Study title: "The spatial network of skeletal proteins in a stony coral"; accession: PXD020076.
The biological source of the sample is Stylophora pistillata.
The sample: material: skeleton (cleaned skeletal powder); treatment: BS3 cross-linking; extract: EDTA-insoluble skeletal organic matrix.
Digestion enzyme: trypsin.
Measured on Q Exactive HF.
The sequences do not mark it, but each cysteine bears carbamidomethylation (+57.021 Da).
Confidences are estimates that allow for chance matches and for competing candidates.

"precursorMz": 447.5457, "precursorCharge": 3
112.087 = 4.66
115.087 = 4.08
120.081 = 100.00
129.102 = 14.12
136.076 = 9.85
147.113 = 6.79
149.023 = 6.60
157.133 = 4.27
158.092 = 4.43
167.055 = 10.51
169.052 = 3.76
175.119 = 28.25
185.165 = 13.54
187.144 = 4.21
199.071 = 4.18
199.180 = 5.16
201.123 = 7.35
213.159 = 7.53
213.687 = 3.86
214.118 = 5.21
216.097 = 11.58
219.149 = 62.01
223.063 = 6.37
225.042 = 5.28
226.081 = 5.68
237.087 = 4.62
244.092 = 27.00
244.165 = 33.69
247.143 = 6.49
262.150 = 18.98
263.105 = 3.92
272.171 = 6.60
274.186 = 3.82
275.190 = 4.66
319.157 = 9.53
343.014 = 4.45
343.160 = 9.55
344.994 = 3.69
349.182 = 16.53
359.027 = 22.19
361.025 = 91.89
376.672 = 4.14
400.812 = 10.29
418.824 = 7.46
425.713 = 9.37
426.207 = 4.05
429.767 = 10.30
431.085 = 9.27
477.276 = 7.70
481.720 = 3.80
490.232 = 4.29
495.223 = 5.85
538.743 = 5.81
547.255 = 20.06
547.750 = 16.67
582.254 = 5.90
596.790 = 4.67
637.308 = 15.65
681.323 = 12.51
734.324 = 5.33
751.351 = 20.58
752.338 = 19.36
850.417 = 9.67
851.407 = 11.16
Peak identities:
y1+ +R	175.119
y2+ +S	262.150
y3+ +S	349.182
y4+ +K	477.276
y5+ +C	637.308
y5++	319.157
y6+ +S[+27.9949]	752.338
y6++	376.672
y7+ +V	851.407
y7++	426.207
y9++ +NE	547.750
b2+ +FV	247.143
b4+ +NE	490.232
y1-NH3+	158.092
y6-H2O+	734.324
y8-H2O++	481.720
y9-H2O++	538.743
a2+	219.149
internal VN	214.118
internal NE-CO	216.097
internal NE-H2O	226.081
internal NE	244.092
internal VNE	343.160
R-NH3 immonium	112.087
F immonium	120.081
Suggested sequence: FVNEVS[+27.9949]CKSSR (90%)
Modified residues: formylation on S6; Precursor mass error: -2.8 ppm; Cleavages seen: 8 of 10; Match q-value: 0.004; Organism: Stylophora pistillata; Precursor neutral mass: 1339.615 Da